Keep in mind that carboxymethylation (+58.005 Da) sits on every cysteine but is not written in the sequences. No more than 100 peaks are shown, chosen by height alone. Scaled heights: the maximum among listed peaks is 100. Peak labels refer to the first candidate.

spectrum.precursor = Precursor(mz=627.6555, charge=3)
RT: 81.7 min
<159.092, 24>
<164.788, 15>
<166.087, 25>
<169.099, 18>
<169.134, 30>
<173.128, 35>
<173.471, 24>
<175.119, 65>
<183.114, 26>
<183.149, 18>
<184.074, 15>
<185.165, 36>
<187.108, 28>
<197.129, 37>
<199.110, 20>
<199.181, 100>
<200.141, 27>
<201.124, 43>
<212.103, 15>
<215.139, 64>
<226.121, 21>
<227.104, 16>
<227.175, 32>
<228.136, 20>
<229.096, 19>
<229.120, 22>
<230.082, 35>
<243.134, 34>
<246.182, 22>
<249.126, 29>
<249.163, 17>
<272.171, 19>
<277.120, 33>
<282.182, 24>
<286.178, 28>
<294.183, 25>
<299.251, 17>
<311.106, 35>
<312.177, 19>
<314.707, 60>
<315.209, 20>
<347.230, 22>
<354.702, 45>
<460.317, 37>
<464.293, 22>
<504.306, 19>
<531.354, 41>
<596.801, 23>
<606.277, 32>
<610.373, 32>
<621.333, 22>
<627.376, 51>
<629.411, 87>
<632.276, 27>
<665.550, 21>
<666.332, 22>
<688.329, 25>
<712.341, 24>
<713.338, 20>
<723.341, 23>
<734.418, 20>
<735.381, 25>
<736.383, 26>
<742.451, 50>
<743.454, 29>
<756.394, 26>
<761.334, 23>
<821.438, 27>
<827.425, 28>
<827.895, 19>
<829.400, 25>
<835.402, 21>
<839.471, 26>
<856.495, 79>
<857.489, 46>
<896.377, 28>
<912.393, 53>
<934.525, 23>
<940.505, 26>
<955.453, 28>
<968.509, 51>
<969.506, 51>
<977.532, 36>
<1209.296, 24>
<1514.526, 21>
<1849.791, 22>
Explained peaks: 246.182 -> y2 +VK | 347.230 -> y3 +T | 460.317 -> y4 +L | 531.354 -> y5 +A | 314.707 -> y6 2+ +P | 742.451 -> y7 +N | 856.495 -> y8 +N | 827.895 -> y14 2+ | 227.175 -> b2 +IL | 912.393 -> b7 | 839.471 -> y8-NH3 | 199.181 -> a2 | 282.182 -> int(PAL) | 286.178 -> int(ALT) | 315.209 -> y6 2+ isotope | 743.454 -> y7 isotope
Peptide candidates: {"ILYM(ox)MDEINNPALTVK": "60%", "ILYMM(ox)DEINNPALTVK": "35%"}

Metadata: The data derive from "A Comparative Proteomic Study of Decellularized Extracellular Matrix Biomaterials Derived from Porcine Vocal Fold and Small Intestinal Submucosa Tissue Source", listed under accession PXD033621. Species sampled: Sus scrofa. Conditions of this sample: material: vocal fold; treatment: decellularized. Peptides were generated by digestion with trypsin. Recorded on Orbitrap Fusion.